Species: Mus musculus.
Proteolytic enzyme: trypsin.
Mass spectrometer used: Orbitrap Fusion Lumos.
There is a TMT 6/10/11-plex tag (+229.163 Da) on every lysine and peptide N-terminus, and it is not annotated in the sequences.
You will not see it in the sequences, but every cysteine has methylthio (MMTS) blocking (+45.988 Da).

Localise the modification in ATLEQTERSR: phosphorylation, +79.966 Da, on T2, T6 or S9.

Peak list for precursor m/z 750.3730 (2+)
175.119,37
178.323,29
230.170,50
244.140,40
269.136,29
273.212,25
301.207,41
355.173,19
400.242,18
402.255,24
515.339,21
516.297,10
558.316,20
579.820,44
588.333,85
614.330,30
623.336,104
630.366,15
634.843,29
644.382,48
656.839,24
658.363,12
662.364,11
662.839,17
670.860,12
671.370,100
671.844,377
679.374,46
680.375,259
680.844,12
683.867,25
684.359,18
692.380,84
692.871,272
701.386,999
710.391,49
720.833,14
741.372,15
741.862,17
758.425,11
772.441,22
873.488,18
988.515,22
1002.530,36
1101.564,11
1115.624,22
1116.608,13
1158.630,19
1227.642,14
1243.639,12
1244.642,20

On the basis of b8++ at 579.820, b7 at 1002.530 and b8 at 1158.630, the site that fits is S9, not T6. For b8++ at 579.820, b4 at 644.382 and b7 at 1002.530, S9 gives a match and placement on T2 gives none. The peptide is ATLEQTERS(ph)R, with the modification on S9.

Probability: 0.99
Fragment annotation:
mz,ion
175.119,y1
230.170,whole tag
244.140,y2-H3PO4
273.212,a1
301.207,b1
400.242,y3-H3PO4
402.255,b2
515.339,b3
579.820,b8++
614.330,b9-H3PO4++
644.382,b4
701.386,prec-H3PO4++
741.372,prec-H2O++
741.862,prec-NH3++
772.441,b5
873.488,b6
1002.530,b7
1101.564,y9-H3PO4
1158.630,b8
1227.642,b9-H3PO4